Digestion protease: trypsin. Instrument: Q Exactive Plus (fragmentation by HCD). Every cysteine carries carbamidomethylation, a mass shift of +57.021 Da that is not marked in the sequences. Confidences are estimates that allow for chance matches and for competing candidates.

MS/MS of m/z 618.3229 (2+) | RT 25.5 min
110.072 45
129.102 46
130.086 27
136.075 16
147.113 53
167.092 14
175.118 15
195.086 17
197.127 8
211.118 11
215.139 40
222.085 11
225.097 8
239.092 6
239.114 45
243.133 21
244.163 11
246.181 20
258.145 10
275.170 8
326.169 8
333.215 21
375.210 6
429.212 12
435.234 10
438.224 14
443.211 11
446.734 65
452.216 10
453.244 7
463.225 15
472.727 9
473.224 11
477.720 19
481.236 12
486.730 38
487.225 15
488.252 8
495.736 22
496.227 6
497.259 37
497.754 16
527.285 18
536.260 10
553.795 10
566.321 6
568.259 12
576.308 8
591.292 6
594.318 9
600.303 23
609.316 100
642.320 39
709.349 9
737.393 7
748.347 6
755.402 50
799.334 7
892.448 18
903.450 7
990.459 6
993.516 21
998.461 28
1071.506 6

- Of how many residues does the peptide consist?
  It contains 11 residues.

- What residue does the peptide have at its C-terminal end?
  K (lysine).

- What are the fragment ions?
  y(1) +K = 147.113 | y(2) +V = 246.181 | y(3) +S = 333.215 | y(5) +GH = 527.285 | y(6) +D = 642.320 | y(7) +L = 755.402 | y(8) +H = 892.448 | y(8) 2+ = 446.734 | y(9) +T = 993.516 | y(9) 2+ = 497.259 | y(10) 2+ +L = 553.795 | b(2) +EL = 243.133 | b(4) +TH = 481.236 | b(5) +L = 594.318 | b(6) +D = 709.349 | b(8) +GH = 903.450 | b(8) 2+ = 452.216 | b(9) +S = 990.459 | b(9) 2+ = 495.736 | y(1)-H2O = 129.102 | y(1)-NH3 = 130.086 | y(4)-NH3 = 453.244 | y(7)-H2O = 737.393 | y(8)-NH3 2+ = 438.224 | y(9)-H2O 2+ = 488.252 | b(3)-H2O = 326.169 | b(4)-H2O = 463.225 | b(5)-H2O = 576.308 | b(8)-H2O 2+ = 443.211 | b(9)-H2O 2+ = 486.730 | b(10)-H2O = 1071.506 | b(10)-H2O 2+ = 536.260 | a(2) = 215.139 | p-H2O 2+ = 609.316 | int. GH-CO = 167.092 | int. GH = 195.086 | int. TH-CO = 211.118 | int. HS = 225.097 | int. TH = 239.114 | Imm-H = 110.072

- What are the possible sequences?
  ELTHLDGHSVK, probability 99%

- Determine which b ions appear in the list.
  b2, b4, b5, b6, b8 and b9.

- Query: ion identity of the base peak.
  m/z 609.316 represents p-H2O 2+, namely the whole peptide after loss of water.

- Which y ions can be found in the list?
  y1, y2, y3, y5, y6, y7, y8, y9 and y10.

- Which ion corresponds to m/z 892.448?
  mz=892.448; ion=y(8); description=the last 8 residues (HLDGHSVK), charge 1+